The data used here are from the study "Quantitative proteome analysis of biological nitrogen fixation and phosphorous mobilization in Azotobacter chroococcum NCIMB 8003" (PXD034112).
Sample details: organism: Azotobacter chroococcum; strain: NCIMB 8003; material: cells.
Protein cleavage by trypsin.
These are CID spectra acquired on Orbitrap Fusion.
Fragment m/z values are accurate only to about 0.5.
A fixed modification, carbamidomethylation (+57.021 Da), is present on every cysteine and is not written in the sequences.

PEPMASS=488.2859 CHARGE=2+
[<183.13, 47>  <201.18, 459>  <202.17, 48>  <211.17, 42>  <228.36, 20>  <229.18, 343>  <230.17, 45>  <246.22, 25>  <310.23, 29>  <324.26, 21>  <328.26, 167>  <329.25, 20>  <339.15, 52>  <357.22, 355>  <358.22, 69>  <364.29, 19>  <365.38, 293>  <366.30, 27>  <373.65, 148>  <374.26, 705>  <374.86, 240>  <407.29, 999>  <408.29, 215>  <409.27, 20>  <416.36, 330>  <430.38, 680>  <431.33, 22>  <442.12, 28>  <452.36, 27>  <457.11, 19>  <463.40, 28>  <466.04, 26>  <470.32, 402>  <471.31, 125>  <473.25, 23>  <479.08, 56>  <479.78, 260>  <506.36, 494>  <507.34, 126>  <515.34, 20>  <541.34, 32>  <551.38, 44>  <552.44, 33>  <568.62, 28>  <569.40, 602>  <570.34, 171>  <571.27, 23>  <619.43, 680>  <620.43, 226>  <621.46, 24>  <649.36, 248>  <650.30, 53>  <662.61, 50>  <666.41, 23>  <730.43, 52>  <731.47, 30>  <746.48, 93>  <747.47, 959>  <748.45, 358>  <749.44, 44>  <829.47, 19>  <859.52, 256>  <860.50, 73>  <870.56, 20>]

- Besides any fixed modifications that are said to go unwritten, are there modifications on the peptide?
  No reportable modification.

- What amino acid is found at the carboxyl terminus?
  K (lysine).

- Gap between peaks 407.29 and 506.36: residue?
  The match is valine (V): gap 99.07, residue mass 99.07.

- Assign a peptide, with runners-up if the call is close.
  DIQLVPYK (almost certain)

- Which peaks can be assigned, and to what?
  201.18	a2
211.17	b2-H2O
229.18	b2
310.23	y2
339.15	b3-H2O
357.22	b3
358.22	b3 M+1
374.26	y6 2+
407.29	y3
408.29	y3 M+1
452.36	b4-H2O
470.32	b4
471.31	b4 M+1
506.36	y4
507.34	y4 M+1
541.34	a5
551.38	b5-H2O
569.40	b5
570.34	b5 M+1
619.43	y5
620.43	y5 M+1
649.36	b6-NH3
650.30	b6-NH3 M+1
666.41	b6
730.43	y6-NH3
731.47	y6-NH3 M+1
747.47	y6
748.45	y6 M+1
829.47	b7

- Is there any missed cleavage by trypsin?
  Zero missed sites.